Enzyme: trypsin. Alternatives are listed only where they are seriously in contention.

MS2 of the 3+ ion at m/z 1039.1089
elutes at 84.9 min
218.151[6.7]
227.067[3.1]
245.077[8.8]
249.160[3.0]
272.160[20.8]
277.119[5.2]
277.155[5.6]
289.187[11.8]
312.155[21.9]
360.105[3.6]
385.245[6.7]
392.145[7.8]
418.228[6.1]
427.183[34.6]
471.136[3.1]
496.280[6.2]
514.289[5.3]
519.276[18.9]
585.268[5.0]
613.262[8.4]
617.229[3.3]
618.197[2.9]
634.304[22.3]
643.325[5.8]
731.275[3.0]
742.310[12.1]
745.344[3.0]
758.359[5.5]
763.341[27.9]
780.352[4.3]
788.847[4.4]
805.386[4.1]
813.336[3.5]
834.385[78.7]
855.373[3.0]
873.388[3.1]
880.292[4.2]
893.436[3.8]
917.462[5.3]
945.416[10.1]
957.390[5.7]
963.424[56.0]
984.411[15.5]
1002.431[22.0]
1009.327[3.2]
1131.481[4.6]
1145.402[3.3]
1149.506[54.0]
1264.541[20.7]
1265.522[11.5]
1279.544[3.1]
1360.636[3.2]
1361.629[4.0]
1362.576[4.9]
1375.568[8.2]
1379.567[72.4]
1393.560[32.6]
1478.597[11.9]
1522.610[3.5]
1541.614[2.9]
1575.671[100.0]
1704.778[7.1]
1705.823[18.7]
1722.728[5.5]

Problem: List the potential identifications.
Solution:
* TAVLEEDDEFEDFPVDDWEAEDTEAAK (prob. 99%)

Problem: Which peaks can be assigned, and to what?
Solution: 1575.671 y_14, 834.385 y_8, 1379.567 y_12, 963.424 y_9, 1149.506 b_10, 427.183 int PVDD, 1393.560 b_12, 763.341 y_7, 634.304 y_6, 1002.431 b_9, 312.155 int PVD, 272.160 b_3, 1264.541 y_11, 519.276 y_5, 984.411 b_9-H2O, 742.310 int PVDDWE, 289.187 y_3, 945.416 y_9-H2O, 245.077 int ED, 613.262 int PVDDW, 1375.568 b_12-H2O, 392.145 int DEF, 385.245 b_4, 218.151 y_2, 496.280 b_5-H2O, 418.228 y_4, 643.325 b_6, 1722.728 y_15, 758.359 b_7, 514.289 b_5, 277.119 int EF, 1131.481 b_10-H2O, 360.105 int EDD, 1522.610 b_13-H2O, 873.388 b_8, 227.067 int ED-H2O, 855.373 b_8-H2O, 745.344 y_7-H2O